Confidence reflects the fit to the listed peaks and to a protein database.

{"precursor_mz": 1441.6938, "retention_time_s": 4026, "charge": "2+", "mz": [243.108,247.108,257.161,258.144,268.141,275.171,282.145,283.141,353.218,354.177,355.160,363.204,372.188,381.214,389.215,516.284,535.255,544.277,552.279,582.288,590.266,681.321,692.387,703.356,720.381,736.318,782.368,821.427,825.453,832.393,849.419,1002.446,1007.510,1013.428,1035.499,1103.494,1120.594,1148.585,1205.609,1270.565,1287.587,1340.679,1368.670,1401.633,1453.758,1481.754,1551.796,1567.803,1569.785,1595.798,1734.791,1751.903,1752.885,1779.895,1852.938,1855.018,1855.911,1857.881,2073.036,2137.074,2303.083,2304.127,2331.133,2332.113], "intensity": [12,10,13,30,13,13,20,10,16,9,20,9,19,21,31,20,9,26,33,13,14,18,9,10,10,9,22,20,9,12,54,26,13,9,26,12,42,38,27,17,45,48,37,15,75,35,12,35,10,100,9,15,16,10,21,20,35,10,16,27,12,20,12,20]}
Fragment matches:
b14 1595.80
a13 1453.76
b8 849.42
a12 1340.68
y11 1287.59
a10 1120.59
b10 1148.59
b12 1368.67
b13 1481.75
a14 1567.80
y4 552.28
y3 389.22
y2-NH3 258.14
b11 1205.61
b9 1035.50
y8 1002.45
y6 782.37
a8 821.43
y3-NH3 372.19
y5 681.32
y11-NH3 1270.57
y12 1401.63
b6-NH3 590.27
b2 268.14
a9 1007.51
int PGQGLE 582.29
y2-H2O 257.16
y2 275.17
b21 2331.13
b8-NH3 832.39
int NQ 243.11
y9 1103.49
int PGQ 283.14
b16 1779.90
b7 720.38
b7-NH3 703.36
y4-NH3 535.26
a7 692.39
y15 1734.79
What it could be:
  (-17.03)-QRPGQGLEWIGYINPSTGYTEYNQK	99%
Modified residues: cyclisation to pyroglutamate on the N-terminus
Theoretical neutral mass: 2881.3671 Da
Measured neutral mass: 2881.373 Da
Stretches of unproven order: Q1-R2, P3-L7, P15-S16, G18-Y19, Q24-K25

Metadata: Protease for the digest: trypsin. Tandem mass spectra were obtained on Q Exactive by means of HCD fragmentation.